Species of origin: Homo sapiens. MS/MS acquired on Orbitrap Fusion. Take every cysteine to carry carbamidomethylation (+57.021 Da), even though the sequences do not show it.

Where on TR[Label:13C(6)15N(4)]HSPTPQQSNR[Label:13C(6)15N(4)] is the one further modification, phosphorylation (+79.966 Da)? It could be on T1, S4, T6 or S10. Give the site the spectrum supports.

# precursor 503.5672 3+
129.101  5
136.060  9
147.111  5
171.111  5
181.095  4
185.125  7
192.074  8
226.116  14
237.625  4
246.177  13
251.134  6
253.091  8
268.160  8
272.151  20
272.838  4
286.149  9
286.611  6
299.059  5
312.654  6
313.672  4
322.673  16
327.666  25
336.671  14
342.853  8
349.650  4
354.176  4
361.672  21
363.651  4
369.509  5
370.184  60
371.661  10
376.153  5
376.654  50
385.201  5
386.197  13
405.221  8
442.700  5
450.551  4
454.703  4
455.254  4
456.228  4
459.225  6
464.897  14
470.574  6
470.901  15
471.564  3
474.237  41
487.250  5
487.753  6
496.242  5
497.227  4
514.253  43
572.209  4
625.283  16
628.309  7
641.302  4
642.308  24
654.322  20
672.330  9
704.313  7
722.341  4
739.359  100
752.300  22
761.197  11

When tested against b4(2+) at 286.611 and b4 at 572.209, the placement at S4 holds and the placement at T6 does not. The ion evidence from b2 at 268.160, b3 at 405.221 and y11(2+) at 704.313 matches a modified S4 and not a modification on T1. The ions y6(2+) at 370.184, y4 at 514.253 and y6 at 739.359 fit S4 and not S10. The modified residue is S4: TR[Label:13C(6)15N(4)]HS[Phospho]PTPQQSNR[Label:13C(6)15N(4)].

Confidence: 0.99
Interpreted peaks: y1 +R[Label:13C(6)15N(4)] at 185.125, y3 +SN at 386.197, y4 +Q at 514.253, y5 +Q at 642.308, y6 +P at 739.359, y6(2+) at 370.184, y11(2+) at 704.313, b2 +TR[Label:13C(6)15N(4)] at 268.160, b3 +H at 405.221, b4 +S[Phospho] at 572.209, b4(2+) at 286.611, y4-H2O at 496.242, y4-NH3 at 497.227, y5-NH3 at 625.283, y5-H2O(2+) at 312.654, y6-NH3 at 722.341, y6-NH3(2+) at 361.672, b2-NH3 at 251.134, b4-H3PO4 at 474.237, b4-H3PO4(2+) at 237.625, b5-H3PO4(2+) at 286.149, b6-H3PO4 at 672.330, b6-H2O at 752.300, b6-H3PO4(2+) at 336.671, b6-H2O(2+) at 376.654, b7-H3PO4(2+) at 385.201, prec-H3PO4(3+) at 470.901, internal PQ at 226.116, internal PQQ at 354.176